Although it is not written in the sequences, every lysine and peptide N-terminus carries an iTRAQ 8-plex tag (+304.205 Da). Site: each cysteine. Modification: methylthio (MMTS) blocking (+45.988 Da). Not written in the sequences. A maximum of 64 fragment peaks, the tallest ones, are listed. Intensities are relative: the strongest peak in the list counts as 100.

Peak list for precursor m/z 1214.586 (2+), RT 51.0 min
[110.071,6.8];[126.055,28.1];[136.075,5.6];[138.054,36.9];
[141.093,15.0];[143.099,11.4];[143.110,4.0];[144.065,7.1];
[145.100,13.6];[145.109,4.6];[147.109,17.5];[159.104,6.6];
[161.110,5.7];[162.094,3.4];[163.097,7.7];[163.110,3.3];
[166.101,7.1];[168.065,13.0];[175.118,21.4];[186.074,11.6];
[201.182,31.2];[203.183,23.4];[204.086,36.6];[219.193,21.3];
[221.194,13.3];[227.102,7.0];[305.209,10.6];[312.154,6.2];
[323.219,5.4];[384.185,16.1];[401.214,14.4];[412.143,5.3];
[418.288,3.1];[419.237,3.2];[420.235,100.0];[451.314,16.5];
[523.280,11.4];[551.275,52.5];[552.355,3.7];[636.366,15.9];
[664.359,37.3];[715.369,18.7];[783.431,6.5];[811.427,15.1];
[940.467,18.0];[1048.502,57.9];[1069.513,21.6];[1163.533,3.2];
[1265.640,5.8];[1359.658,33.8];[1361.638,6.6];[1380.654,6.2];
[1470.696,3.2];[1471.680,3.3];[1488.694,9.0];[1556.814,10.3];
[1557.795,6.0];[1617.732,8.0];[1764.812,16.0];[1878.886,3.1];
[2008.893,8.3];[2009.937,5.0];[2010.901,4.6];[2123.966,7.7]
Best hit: DMIFEEPVDGFESNLPER - high, 99%
Calculated mass: 2427.1571 Da
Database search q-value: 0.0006
Measured neutral mass: 2427.157 Da
Peak assignments:
[110.071,6.8] unknown;[126.055,28.1] unknown;[136.075,5.6] unknown;[138.054,36.9] unknown;
[141.093,15.0] unknown;[143.099,11.4] unknown;[143.110,4.0] unknown;[144.065,7.1] unknown;
[145.100,13.6] unknown;[145.109,4.6] unknown;[147.109,17.5] unknown;[159.104,6.6] unknown;
[161.110,5.7] unknown;[162.094,3.4] unknown;[163.097,7.7] unknown;[163.110,3.3] unknown;
[166.101,7.1] unknown;[168.065,13.0] unknown;[175.118,21.4] y1;[186.074,11.6] unknown;
[201.182,31.2] unknown;[203.183,23.4] unknown;[204.086,36.6] unknown;[219.193,21.3] unknown;
[221.194,13.3] unknown;[227.102,7.0] internal EP;[305.209,10.6] tag ion;[312.154,6.2] internal PVD;
[323.219,5.4] unknown;[384.185,16.1] y3-NH3;[401.214,14.4] y3;[412.143,5.3] unknown;
[418.288,3.1] unknown;[419.237,3.2] unknown;[420.235,100.0] b1;[451.314,16.5] unknown;
[523.280,11.4] a2;[551.275,52.5] b2;[552.355,3.7] unknown;[636.366,15.9] a3;
[664.359,37.3] b3;[715.369,18.7] y6;[783.431,6.5] a4;[811.427,15.1] b4;
[940.467,18.0] b5;[1048.502,57.9] y9;[1069.513,21.6] b6;[1163.533,3.2] y10;
[1265.640,5.8] b8;[1359.658,33.8] y12;[1361.638,6.6] unknown;[1380.654,6.2] b9;
[1470.696,3.2] y13-H2O;[1471.680,3.3] y13-NH3;[1488.694,9.0] y13;[1556.814,10.3] unknown;
[1557.795,6.0] unknown;[1617.732,8.0] y14;[1764.812,16.0] y15;[1878.886,3.1] unknown;
[2008.893,8.3] y17;[2009.937,5.0] b15-H2O;[2010.901,4.6] b15-NH3;[2123.966,7.7] unknown

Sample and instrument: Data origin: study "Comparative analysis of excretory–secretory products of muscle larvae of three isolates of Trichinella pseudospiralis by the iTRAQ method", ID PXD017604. Biological source: Trichinella pseudospiralis. The sample: material: excretory-secretory products of muscle larvae; time: muscle larva stage; isolates mixed: USA, Australia, Russia (2 channels each). Digest: trypsin. The instrument in this experiment was Q Exactive.